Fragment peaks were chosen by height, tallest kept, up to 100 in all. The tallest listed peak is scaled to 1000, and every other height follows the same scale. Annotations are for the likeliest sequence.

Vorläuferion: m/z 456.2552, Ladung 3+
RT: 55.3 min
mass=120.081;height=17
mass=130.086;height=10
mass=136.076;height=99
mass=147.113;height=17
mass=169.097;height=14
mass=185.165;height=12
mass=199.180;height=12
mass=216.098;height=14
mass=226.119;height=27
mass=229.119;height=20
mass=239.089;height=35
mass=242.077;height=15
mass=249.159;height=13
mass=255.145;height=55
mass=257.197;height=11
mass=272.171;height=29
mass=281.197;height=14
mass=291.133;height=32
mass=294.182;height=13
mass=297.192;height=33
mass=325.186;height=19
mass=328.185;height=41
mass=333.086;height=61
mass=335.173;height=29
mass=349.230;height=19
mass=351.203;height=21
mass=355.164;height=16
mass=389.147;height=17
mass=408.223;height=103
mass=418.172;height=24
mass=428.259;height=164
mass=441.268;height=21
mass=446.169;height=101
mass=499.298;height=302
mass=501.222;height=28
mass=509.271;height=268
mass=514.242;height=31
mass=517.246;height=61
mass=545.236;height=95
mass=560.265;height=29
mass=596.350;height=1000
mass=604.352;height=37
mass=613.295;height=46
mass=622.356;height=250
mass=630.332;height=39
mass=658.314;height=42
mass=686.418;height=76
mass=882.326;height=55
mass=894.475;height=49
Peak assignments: 169.097 PA internal, 226.119 PAG internal, 229.119 DL internal, 255.145 y2-NH3, 272.171 y2, 325.186 PAGV internal, 328.185 DLV internal, 333.086 b3, 389.147 C[Carbamidomethyl]DL internal, 418.172 a4, 428.259 y4, 441.268 DLVI internal, 446.169 b4, 499.298 y5, 517.246 a5, 545.236 b5, 596.350 y6, 658.314 b6
Proposed peptide: GC[Carbamidomethyl]DLVIIPAGVPR, probability 99%
Elemental formula: C60H103N17O17S | Calculated mass: 1365.7439 Da | Precursor error: -0.1 ppm | Backbone bonds with an ion: 8 of 12 | Residues whose order the peaks leave open: G1-D3, G10-V11, P12-R13

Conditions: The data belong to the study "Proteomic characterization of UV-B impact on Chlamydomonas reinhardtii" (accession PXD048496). Derived from Chlamydomonas reinhardtii. The sample: material: cells, membrane-enriched pellet; treatment: control (UV-B blocked); time: 16 h; medium: High Salt Medium. The sample was digested using trypsin. Spectra from Q Exactive HF.